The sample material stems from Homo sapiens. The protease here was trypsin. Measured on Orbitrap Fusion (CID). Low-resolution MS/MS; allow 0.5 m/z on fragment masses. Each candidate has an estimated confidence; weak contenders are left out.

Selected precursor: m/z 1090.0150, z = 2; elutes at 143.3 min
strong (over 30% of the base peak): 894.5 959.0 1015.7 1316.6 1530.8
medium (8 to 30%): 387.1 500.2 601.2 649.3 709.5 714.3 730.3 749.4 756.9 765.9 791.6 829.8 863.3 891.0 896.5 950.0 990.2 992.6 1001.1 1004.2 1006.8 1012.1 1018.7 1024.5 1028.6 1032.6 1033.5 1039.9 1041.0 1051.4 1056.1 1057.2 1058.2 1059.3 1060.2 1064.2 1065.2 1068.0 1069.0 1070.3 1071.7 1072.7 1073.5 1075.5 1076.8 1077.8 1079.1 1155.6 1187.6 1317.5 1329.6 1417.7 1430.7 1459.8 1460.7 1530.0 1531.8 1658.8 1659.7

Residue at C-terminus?
M (methionine).

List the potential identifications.
(+304.21)-SDLEM(+15.99)QYETLQEELM (firm)

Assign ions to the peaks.
y5: 649.3
y7: 863.3
y8: 992.6
y9: 1155.6
y11: 1430.7
b4: 749.4
b5: 896.5
b6: 1024.5
b7: 1187.6
b8: 1316.6
b9: 1417.7
b10: 1530.8
b11: 1658.8
b8 iso1: 1317.5
b10 iso1: 1531.8
b11 iso1: 1659.7

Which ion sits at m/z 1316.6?
You are looking at b8 at m/z 1316.6, which corresponds to the first 8 residues (SDLEMQYE), charge 1+.

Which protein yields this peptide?
Keratin, type I cytoskeletal 9 (KRT9, P35527), residues 272 to 286.

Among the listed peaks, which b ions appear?
b4, b5, b6, b7, b8, b9, b10 and b11.

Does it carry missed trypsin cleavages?
No missed cleavages.